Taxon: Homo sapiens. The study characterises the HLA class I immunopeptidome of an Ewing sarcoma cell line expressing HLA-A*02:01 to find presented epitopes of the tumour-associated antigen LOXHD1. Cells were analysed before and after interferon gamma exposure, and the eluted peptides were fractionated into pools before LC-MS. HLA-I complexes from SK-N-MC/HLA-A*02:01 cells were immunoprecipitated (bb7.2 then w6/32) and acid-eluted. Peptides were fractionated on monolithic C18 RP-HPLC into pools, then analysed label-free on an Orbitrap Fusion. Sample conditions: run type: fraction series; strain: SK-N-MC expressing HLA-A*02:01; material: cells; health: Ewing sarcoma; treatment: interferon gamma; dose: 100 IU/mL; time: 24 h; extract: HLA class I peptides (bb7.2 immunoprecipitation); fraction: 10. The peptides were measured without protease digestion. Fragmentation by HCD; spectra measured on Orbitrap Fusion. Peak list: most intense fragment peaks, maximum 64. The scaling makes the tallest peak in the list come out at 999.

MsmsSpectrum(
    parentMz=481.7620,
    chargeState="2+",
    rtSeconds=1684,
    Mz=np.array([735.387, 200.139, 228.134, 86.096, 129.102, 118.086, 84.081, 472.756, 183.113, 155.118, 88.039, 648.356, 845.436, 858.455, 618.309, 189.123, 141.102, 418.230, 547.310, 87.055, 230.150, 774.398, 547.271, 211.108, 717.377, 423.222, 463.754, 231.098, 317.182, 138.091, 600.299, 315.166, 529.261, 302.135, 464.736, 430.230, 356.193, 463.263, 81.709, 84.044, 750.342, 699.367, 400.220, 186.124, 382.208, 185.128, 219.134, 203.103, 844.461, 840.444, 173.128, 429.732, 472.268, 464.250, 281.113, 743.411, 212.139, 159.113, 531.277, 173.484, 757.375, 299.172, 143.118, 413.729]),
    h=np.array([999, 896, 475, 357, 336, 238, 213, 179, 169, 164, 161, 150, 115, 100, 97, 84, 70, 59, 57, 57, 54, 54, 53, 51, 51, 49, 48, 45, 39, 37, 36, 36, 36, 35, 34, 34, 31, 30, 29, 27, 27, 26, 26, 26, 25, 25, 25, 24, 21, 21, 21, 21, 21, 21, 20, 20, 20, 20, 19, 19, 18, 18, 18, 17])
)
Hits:
- NLSTKTEAV [0.99]
Formula: C40H71N11O16
Share of listed intensity explained: 70%
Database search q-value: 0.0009
Order not fixed by the main ion series: N1-L2, K5-E7
Interpreted peaks:
ion	m/z
imm E-H2O	84.044
imm K-NH3	84.081
imm L/I	86.096
a1+	87.055
y1+	118.086
y2+	189.123
a2+	200.139
int TE-CO	203.103
b2-NH3+	211.108
int TK-H2O	212.139
b2+	228.134
int TK	230.150
int TE	231.098
int STK-H2O	299.172
int TEA	302.135
b3+	315.166
int STK	317.182
int STKT	418.230
b8++	423.222
int KTEA	430.230
p-H2O++	472.756
y5+	547.310
y6+	648.356
y7-H2O+	717.377
y7+	735.387
b7-NH3+	757.375
b7+	774.398
b8+	845.436